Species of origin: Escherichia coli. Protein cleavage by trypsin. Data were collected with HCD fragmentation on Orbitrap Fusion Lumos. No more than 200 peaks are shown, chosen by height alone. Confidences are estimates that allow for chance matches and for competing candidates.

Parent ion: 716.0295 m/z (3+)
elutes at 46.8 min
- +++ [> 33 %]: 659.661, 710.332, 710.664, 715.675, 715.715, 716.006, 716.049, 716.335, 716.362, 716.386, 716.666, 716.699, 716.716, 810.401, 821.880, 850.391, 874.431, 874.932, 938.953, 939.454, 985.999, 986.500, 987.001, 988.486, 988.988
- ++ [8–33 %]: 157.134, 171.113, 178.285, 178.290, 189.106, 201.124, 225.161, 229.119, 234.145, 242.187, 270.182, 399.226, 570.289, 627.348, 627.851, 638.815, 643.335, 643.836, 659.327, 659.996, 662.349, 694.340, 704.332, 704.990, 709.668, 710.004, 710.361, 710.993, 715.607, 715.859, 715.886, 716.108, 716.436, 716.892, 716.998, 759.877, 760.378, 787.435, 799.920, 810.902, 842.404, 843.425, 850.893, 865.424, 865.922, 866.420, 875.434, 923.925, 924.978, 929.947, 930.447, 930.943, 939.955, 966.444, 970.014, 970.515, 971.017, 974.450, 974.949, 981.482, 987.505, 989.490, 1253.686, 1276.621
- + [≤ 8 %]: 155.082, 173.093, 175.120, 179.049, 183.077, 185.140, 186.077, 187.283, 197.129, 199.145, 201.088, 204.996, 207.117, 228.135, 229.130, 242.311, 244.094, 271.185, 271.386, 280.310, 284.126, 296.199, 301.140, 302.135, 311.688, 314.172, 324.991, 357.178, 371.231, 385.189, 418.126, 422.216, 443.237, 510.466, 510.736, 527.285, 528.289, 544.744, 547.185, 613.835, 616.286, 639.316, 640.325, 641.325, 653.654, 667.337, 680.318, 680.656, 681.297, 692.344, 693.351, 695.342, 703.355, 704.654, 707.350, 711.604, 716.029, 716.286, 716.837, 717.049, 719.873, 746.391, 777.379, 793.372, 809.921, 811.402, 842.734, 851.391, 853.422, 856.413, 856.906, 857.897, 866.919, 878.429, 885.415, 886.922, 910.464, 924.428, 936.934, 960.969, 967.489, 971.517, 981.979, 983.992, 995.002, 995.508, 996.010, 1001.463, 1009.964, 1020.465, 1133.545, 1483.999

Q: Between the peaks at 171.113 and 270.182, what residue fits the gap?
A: Delta = 99.069; match: valine (V) (residue mass 99.068).

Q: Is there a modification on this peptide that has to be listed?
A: Yes, this peptide carries deamidation on N14.

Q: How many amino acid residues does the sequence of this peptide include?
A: Length: 20 residues.

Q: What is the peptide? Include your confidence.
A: GLVEQTNASLLNEN(deam)ANKDSK
Estimated confidence: 90%
Other contenders: GLVEQTNASLLN(deam)ENANKDSK (5%)
The site of the modification is ambiguous.

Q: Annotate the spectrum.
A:
mz,ion
939.454,y17^2 isotope
938.953,y17^2
810.401,y15^2
874.932,y16^2 isotope
874.431,y16^2
659.661,y18^3 isotope
988.988,y18^2 isotope
988.486,y18^2
939.955,y17^2 2nd isotope
929.947,y17-H2O^2
810.902,y15^2 isotope
171.113,b2
659.327,y18^3
270.182,b3
930.447,y17-H2O^2 isotope
866.420,y16-NH3^2 isotope
759.877,y14^2
659.996,y18^3 2nd isotope
760.378,y14^2 isotope
989.490,y18^2 2nd isotope
242.187,a3
399.226,b4
865.922,y16-NH3^2
875.434,y16^2 2nd isotope
930.943,y17-H2O^2 2nd isotope
694.340,y13-NH3^2
234.145,y2
662.349,y6
865.424,y16-H2O^2
716.029,parent^3
667.337,y12^2
866.919,y16-NH3^2 2nd isotope
1020.465,y9
811.402,y15^2 2nd isotope
777.379,y7
357.178,internal VEQ
510.736,y9^2
1133.545,y10
371.231,a4
271.185,b3 isotope
527.285,b5